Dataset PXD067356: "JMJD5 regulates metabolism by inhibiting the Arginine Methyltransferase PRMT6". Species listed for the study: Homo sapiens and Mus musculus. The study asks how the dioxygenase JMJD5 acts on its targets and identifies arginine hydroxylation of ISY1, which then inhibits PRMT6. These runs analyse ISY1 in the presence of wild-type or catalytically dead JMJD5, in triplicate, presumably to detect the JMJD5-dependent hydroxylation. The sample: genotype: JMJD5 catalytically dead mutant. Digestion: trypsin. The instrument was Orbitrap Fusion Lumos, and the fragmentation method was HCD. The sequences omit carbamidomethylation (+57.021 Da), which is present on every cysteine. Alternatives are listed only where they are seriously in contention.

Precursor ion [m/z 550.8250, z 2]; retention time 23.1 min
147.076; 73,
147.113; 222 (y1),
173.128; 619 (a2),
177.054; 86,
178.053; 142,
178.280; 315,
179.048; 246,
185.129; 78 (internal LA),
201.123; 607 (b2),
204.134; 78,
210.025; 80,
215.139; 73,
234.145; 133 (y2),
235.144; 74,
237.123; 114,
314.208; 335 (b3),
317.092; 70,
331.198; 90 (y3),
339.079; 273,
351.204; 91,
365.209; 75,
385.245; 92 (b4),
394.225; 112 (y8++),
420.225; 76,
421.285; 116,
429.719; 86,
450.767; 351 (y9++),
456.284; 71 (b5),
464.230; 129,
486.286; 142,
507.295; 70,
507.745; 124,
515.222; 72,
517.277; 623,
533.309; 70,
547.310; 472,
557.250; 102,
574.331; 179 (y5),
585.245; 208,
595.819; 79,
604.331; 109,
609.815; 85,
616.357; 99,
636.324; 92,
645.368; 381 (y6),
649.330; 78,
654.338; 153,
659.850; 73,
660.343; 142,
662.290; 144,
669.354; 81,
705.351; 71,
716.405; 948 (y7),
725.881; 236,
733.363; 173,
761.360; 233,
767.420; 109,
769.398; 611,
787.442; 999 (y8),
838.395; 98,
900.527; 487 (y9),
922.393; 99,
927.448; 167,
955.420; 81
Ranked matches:
- SLLAAASRPSK, probability 0.99
Modifications: none
Elemental formula: C47H85N15O15
Error: +0.4 ppm
Explained intensity: 45%
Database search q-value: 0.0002
Measured neutral mass: 1099.635 Da